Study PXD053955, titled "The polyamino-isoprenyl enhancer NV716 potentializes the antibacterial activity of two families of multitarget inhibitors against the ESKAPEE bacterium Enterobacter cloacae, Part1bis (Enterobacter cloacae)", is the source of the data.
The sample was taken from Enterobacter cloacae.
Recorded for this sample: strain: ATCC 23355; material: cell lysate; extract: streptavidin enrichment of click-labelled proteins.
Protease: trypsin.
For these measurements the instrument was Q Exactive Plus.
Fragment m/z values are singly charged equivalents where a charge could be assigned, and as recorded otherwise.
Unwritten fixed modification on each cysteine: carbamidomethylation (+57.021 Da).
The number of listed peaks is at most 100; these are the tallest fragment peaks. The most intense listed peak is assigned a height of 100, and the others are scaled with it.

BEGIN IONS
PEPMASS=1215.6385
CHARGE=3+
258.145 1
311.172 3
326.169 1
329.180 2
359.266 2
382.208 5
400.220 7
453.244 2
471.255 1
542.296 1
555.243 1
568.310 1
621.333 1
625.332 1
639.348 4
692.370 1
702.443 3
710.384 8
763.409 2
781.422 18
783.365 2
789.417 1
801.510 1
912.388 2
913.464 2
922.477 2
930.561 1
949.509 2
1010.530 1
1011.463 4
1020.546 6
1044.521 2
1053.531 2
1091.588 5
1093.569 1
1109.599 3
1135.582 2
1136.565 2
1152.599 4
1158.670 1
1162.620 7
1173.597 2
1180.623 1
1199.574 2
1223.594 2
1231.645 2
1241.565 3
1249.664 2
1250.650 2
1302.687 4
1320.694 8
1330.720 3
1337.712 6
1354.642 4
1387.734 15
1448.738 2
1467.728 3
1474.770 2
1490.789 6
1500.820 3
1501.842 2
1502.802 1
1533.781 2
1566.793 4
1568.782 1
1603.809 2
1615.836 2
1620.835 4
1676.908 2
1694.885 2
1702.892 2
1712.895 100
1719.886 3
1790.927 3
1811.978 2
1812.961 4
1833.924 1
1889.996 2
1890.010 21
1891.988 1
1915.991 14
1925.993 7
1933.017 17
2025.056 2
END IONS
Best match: KEAAPAAAAPAAAASAK[Carbamyl]EVNVPDIGGDEVEVTEILVK, probability 0.90
Explained intensity: 74%
Bonds covered: 26 of 36
Source protein: Acetyltransferase component of pyruvate dehydrogenase complex (aceF, A0A7H8U924)
Location: 91-127
Assigned peaks: y3 359.266, y6 702.443, y7 801.510, y8 930.561, y10 1158.670, y12 1330.720, y13 1387.734, y14 1500.820, y15 1615.836, y16 1712.895, y17 1811.978, y18 1925.993, y19 2025.056, b2 258.145, b3 329.180, b4 400.220, b6 568.310, b7 639.348, b8 710.384, b9 781.422, b11 949.509, b12 1020.546, b13 1091.588, b14 1162.620, b15 1249.664, b15(2+) 625.332, b16 1320.694, b18 1620.835, b19 1719.886, b20 1833.924, b21 1933.017, y16-H2O 1694.885, b3-H2O 311.172, b4-H2O 382.208, b7-H2O 621.333, b8-H2O 692.370, b9-H2O 763.409, b15-H2O 1231.645, b16-H2O 1302.687, b17-NH3 1474.770, b18-NH3 1603.809, b19-NH3 1702.892, b21-NH3 1915.991, PDI internal 326.169, AK[Carbamyl]EV internal 471.255, PDIGGD internal 555.243, b15 iso1 1250.650, y14 iso1 1501.842